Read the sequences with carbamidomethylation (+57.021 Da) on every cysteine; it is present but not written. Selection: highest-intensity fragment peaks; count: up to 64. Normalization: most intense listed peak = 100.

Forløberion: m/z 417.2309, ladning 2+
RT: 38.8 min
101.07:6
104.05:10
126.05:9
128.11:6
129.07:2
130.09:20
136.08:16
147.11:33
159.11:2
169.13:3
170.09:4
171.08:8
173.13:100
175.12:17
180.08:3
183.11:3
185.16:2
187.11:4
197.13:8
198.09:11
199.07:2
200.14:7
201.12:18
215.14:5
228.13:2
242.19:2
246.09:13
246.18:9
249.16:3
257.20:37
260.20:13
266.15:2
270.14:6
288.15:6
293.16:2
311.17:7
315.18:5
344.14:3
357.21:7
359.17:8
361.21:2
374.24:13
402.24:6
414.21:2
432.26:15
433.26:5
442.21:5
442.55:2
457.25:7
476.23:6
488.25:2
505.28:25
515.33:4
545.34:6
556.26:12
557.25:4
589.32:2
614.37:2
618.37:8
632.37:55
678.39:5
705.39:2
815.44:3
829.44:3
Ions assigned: {"101.07": "a_1+", "104.05": "imm. M", "130.09": "y_1-NH3+", "147.11": "y_1+", "198.09": "b_2-H2O+", "199.07": "b_2-NH3+", "242.19": "y_2-H2O+", "260.20": "y_2+", "311.17": "b_3-H2O+", "357.21": "y_3-NH3+", "359.17": "internal-LMN", "374.24": "y_3+", "442.21": "b_4-H2O+", "488.25": "y_4-NH3+", "505.28": "y_4+", "556.26": "b_5-H2O+", "618.37": "y_5+", "705.39": "y_6+"}
Matches:
1. QSLMNLK, 99%
Modifications: none; Chemical formula: C35H64N10O11S; Calculated mass: 832.4477 Da; Precursor error: -0.5 ppm; Share of listed intensity explained: 30%; Bonds covered: 6 of 6; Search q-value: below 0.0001; Protein: Uncharacterized protein (HMPREF9195_02206, A0AA87NK78); Residues: 53-59; Neutral mass: 832.447 Da
Probably co-isolated: SISISVAR [z=2] - y_1+ 175.12, b_2+ 201.12, b_3+ 288.15, y_4+ 432.26, y_5+ 545.34, y_6+ 632.37

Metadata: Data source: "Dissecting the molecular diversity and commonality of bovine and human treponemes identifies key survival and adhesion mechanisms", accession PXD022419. Sample details: material: cell pellet. Cleavage enzyme: trypsin. The instrument was Q Exactive.